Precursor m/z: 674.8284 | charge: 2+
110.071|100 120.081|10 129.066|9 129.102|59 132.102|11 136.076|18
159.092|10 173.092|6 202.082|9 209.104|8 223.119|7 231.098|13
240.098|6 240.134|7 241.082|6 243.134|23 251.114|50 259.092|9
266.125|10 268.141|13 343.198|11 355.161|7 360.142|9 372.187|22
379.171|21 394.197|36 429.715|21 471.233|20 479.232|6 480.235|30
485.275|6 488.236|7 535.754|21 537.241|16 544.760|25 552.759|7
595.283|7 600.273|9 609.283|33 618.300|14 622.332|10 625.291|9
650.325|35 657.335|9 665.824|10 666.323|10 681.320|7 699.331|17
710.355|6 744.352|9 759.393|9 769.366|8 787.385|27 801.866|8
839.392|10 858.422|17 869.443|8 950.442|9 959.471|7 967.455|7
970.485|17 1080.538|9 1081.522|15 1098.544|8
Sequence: [+42.0106]-AHQTGIHATEEL
Posterior probability: 0.99
Theoretical neutral mass: 1347.6419 Da
Backbone bonds with an ion: 11 of 11
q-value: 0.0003
Species: Homo sapiens
Residues the ladder does not order: none
Annotation: 110.071 [imm H], 132.102 [y1], 173.092 [int. AT], 209.104 [int. HA], 223.119 [a2], 231.098 [int. TE], 241.082 [int. EE-H2O], 243.134 [y2-H2O], 251.114 [b2], 259.092 [int. EE], 266.125 [int. HQ], 360.142 [int. TEE], 379.171 [b3], 394.197 [b7++], 429.715 [b8++], 471.233 [b9-H2O++], 480.235 [b9++], 535.754 [b10-H2O++], 537.241 [b5], 544.760 [b10++], 600.273 [b11-H2O++], 609.283 [b11++], 618.300 [y11++], 622.332 [a6], 650.325 [b6], 665.824 [precursor-H2O++], 666.323 [precursor-H2O++ isotope], 681.320 [y6-H2O], 699.331 [y6], 759.393 [a7], 787.385 [b7], 858.422 [b8], 869.443 [y8], 959.471 [b9], 970.485 [y9], 1080.538 [y10-H2O], 1081.522 [y10-NH3], 1098.544 [y10]

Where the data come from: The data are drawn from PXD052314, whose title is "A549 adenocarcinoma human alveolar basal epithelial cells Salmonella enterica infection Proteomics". Organisms in this study: Escherichia coli and Homo sapiens. Recorded for this sample: strain: A549; material: cells. Measurement was carried out with no protease digestion. Instrument: Orbitrap Exploris 480; fragmentation: HCD.